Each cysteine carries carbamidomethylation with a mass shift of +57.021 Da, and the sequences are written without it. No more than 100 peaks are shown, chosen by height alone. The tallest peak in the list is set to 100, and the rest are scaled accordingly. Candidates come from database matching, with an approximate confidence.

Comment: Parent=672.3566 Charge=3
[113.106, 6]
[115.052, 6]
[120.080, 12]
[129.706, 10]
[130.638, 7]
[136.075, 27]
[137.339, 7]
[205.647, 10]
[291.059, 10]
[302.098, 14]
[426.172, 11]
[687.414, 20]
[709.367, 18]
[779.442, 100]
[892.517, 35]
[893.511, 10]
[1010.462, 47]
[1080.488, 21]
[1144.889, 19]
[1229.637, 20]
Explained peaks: 779.44 (y7+), 892.52 (y8+ +L), 709.37 (b7+), 1010.46 (b10+ +GED), 302.10 (internal GED), 136.08 (imm. Y)
Proposed peptide: NHSISGIGEDLLGAYLISR (0.60)

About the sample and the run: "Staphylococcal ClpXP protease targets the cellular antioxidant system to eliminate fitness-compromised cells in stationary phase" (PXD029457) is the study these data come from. Species sampled: Staphylococcus aureus. Protein cleavage by trypsin. Instrument of acquisition: Orbitrap Fusion Lumos.